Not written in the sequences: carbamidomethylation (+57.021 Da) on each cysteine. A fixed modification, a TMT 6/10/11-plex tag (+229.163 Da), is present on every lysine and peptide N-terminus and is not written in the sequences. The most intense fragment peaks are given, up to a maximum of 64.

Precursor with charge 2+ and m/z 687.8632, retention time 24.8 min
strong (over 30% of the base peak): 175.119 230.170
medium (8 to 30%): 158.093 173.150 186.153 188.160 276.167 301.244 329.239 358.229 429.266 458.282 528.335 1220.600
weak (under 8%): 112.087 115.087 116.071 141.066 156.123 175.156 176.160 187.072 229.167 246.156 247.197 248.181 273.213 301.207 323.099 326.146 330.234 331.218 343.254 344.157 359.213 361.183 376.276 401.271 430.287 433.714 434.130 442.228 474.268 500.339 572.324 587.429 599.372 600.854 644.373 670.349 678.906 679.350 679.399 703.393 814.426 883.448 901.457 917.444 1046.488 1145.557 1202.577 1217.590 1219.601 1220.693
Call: VENNQSIGER
P(correct): 99%
Modifications: only the fixed ones
Molecular formula: C53[13C]4H96N17[15N]O21
Precursor mass error: +1.2 ppm
Neutral mass: 1373.712 Da
Residues whose order the peaks leave open: N4-Q5, G8-E9
Peak annotations: 112.087 R-NH3 immonium, 158.093 y1-NH3, 175.119 y1, 230.170 intact tag, 301.244 a1, 329.239 b1, 344.157 y3-NH3, 361.183 y3, 430.287 a2, 458.282 b2, 474.268 y4, 572.324 b3, 679.350 precursor-NH3++, 814.426 b5, 883.448 b6-H2O, 901.457 b6, 917.444 y8, 1046.488 y9

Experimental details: This sample is of Emiliania huxleyi origin. Digestion: trypsin. Instrument: Q Exactive HF, HCD.